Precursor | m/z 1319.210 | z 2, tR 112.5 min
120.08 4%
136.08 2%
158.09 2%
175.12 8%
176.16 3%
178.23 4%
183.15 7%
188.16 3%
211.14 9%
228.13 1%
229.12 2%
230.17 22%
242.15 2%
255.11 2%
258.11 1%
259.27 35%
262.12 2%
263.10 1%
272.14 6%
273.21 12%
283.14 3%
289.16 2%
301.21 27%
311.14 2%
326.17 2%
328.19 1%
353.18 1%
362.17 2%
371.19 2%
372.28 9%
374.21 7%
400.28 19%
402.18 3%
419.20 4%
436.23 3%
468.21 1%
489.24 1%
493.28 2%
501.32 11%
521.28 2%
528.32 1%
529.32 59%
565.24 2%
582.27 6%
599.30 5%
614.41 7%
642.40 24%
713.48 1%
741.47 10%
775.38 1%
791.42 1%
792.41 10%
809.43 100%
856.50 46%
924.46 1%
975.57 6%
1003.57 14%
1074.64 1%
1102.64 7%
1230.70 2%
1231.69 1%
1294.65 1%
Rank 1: (+229.16)-AVEIVDFVQLQEIDPIYFNR
Conf.: 0.99
Modified residues: a TMT 6/10/11-plex tag on the N-terminus; Elemental formula: C120[13C]4H190N27[15N]O35; Intensity explained: 89%; Source protein: Non-homologous end joining protein Ku (ku, O34859); Protein positions: 107-126
Identified fragments: immonium F = 120.08 | immonium Y = 136.08 | y1-NH3 = 158.09 | y1 = 175.12 | internal-PI-CO = 183.15 | internal-PI = 211.14 | internal-VQ = 228.13 | internal-VE = 229.12 | whole tag = 230.17 | internal-QL = 242.15 | internal-QE = 258.11 | internal-FN = 262.12 | internal-DF = 263.10 | y2-NH3 = 272.14 | a1 = 273.21 | internal-YF-CO = 283.14 | y2 = 289.16 | b1 = 301.21 | internal-YF = 311.14 | internal-IDP = 326.17 | internal-IVD = 328.19 | internal-LQE-H2O = 353.18 | internal-VDF = 362.17 | internal-LQE = 371.19 | a2 = 372.28 | internal-PIY = 374.21 | b2 = 400.28 | y3-NH3 = 419.20 | y3 = 436.23 | internal-DPIY = 489.24 | a3 = 501.32 | internal-PIYF = 521.28 | b3 = 529.32 | y4-NH3 = 582.27 | y4 = 599.30 | a4 = 614.41 | b4 = 642.40 | a5 = 713.48 | b5 = 741.47 | y6-NH3 = 792.41 | y6 = 809.43 | b6 = 856.50 | y7 = 924.46 | a7 = 975.57 | b7 = 1003.57 | a8 = 1074.64 | b8 = 1102.64 | b9 = 1230.70 | y10 = 1294.65

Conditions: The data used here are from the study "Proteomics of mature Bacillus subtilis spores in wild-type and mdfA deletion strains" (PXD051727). Organism: Bacillus subtilis PY79. Sample conditions: strain: PY79; material: mature spores; extract: high pH reversed-phase peptide fraction; fraction: 4. Protein cleavage by trypsin. The measurements were made on Orbitrap Fusion.